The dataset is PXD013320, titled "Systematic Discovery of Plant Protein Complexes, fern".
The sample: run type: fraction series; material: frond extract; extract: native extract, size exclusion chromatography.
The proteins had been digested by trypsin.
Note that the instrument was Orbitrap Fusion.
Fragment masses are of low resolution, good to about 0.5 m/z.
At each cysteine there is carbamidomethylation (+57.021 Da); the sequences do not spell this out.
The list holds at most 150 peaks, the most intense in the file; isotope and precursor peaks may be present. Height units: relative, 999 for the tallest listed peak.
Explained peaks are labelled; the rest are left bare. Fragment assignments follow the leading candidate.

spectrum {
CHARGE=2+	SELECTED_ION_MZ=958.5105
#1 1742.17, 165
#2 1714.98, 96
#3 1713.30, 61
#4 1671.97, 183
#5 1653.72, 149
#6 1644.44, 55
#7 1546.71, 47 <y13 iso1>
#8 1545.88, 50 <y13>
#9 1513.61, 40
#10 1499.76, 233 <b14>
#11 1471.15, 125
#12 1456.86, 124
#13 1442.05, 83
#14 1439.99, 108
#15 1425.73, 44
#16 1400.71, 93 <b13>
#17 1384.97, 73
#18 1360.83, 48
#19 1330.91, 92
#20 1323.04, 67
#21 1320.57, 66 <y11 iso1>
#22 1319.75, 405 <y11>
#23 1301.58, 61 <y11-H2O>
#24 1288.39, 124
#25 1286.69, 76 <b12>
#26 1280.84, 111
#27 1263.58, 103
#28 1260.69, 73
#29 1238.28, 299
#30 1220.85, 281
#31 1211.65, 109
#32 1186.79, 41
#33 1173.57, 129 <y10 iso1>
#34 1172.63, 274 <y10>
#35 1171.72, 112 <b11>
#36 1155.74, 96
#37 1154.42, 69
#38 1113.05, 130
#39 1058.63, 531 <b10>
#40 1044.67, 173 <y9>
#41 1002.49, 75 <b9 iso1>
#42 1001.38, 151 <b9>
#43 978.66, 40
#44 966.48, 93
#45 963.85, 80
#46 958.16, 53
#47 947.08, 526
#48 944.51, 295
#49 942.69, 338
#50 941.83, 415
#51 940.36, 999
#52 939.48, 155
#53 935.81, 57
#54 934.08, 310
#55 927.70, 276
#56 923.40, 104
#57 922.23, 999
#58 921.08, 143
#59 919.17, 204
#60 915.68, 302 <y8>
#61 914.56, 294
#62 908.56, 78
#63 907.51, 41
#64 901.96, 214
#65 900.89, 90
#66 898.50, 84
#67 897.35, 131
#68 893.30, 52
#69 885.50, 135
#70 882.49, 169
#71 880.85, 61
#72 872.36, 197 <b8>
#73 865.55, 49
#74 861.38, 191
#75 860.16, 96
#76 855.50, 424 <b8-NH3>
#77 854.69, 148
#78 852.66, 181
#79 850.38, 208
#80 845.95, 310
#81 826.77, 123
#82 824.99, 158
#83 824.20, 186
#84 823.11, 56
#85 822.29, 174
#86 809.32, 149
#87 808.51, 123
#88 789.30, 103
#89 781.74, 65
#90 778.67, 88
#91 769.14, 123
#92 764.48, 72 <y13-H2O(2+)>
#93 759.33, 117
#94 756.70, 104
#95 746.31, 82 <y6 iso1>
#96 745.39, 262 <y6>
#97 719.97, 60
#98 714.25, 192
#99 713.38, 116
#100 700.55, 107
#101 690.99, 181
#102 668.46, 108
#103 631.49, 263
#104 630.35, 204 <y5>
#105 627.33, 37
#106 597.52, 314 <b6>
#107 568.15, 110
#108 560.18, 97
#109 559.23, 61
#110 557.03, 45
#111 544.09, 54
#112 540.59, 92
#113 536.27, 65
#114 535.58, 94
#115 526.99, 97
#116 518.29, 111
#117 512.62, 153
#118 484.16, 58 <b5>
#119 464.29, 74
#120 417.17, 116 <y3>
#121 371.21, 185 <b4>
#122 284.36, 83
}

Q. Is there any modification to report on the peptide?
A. No.

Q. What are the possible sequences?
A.
* AALDLIFQEGLDNVIER (almost certain)

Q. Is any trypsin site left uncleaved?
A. No, none.